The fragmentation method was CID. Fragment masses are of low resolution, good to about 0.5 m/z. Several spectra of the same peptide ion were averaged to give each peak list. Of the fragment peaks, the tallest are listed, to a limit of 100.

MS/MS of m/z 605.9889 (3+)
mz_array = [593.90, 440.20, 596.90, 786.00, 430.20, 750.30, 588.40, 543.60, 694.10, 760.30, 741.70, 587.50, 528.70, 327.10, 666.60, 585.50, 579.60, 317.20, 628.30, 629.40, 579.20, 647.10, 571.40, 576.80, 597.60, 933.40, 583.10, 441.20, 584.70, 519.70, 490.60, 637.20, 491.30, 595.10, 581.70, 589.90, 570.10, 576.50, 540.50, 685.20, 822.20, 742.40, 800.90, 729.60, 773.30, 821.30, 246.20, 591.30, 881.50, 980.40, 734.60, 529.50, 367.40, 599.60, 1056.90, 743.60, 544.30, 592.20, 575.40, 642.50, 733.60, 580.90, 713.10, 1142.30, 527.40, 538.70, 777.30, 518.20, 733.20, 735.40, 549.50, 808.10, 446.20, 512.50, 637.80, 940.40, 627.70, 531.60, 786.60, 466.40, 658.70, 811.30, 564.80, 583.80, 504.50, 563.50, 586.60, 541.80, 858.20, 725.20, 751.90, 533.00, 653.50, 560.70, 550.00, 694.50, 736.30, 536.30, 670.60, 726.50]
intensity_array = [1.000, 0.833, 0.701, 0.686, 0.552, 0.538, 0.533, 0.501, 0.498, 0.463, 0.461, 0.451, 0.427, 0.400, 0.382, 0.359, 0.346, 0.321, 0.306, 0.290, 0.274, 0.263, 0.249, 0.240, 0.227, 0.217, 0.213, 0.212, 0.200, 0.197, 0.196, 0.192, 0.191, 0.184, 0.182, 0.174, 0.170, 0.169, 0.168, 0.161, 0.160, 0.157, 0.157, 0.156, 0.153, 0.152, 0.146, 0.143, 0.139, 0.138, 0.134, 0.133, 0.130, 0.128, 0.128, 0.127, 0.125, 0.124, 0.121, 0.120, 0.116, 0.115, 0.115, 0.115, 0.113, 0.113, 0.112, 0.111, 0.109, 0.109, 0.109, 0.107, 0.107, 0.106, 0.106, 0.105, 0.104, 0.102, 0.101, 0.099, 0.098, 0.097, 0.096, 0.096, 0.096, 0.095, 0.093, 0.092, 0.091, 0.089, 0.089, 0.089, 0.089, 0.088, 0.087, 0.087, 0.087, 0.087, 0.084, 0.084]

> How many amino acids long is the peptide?
The peptide is 16 residues long.

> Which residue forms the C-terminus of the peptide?
R, arginine.

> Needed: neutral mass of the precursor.
1814.945 Da = 3 × (m/z − 1.00728).

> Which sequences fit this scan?
EEM[Oxidation]QILPTDSLLLAAR
Confidence in the match: almost certain, 99%
Other contenders: -

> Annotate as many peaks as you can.
- y(2), 246.20
- y(3), 317.20
- y(4), 430.20
- y(10)++, 528.70
- y(5), 543.60
- b(10)++, 580.90
- y(11)++, 585.50
- b(11)-H2O++, 628.30
- b(5), 647.10
- b(12)++, 694.10
- b(13)++, 750.30
- b(6), 760.30
- b(14)++, 786.00

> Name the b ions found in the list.
b5, b6, b10, b12, b13 and b14.

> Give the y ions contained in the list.
y2, y3, y4, y5, y10 and y11.

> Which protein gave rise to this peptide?
Uncharacterized WD repeat-containing protein C17D11.16 (SPBC1711.16, Q9P775), residues 137 to 152.

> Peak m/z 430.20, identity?
You are looking at y(4) at m/z 430.20, which corresponds to the last 4 residues (LAAR), charge 1+.